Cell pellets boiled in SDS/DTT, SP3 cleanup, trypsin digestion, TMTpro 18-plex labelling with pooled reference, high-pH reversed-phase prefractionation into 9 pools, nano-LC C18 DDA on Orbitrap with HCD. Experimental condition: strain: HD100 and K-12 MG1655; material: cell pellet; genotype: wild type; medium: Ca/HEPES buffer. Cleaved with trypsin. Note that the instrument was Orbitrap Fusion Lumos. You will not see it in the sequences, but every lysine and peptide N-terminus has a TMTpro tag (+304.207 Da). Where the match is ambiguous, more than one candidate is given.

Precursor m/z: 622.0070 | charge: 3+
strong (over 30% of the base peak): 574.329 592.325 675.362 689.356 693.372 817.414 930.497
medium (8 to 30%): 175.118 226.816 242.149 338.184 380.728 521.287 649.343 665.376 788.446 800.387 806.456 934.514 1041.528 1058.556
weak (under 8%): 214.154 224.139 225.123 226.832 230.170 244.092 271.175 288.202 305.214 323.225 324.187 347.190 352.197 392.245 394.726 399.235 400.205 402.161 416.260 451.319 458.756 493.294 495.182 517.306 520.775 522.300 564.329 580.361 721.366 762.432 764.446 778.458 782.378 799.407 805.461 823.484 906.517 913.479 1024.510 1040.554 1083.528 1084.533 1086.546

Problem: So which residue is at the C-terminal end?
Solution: The residue is arginine (R).

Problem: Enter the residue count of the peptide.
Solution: Residues: 14.

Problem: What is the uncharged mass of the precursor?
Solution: 1862.999 Da = 3 × (m/z − 1.00728).

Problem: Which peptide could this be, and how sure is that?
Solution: SEATIQLQDGTQIR, 99%

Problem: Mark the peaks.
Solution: 175.118 = y1, 214.154 = internal IQ-CO, 242.149 = internal IQ, 244.092 = internal QD, 271.175 = y2-NH3, 288.202 = y2, 305.214 = cleaved tag, 392.245 = b1, 399.235 = y3-NH3, 400.205 = y7-H2O++, 402.161 = internal QDGT, 416.260 = y3, 493.294 = a2, 517.306 = y4, 520.775 = y9-H2O++, 521.287 = b2, 564.329 = a3, 574.329 = y5, 592.325 = b3, 665.376 = a4, 675.362 = b4-H2O, 689.356 = y6, 693.372 = b4, 778.458 = a5, 788.446 = b5-H2O, 799.407 = y7-H2O, 800.387 = y7-NH3, 806.456 = b5, 817.414 = y7, 906.517 = a6, 913.479 = y8-NH3, 930.497 = y8, 934.514 = b6, 1040.554 = y9-H2O, 1041.528 = y9-NH3, 1058.556 = y9

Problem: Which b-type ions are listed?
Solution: b1, b2, b3, b4, b5 and b6.

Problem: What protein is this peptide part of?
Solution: FecR protein domain-containing protein (Bd2405, Q6MKI5), residues 85 to 98.

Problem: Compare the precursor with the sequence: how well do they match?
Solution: The theoretical value, m/z 622.0080, yields a relative error of -1.6 ppm.

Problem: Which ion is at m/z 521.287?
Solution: The peak at m/z 521.287 is the ion b2, which here means the first 2 residues (SE), charge 1+.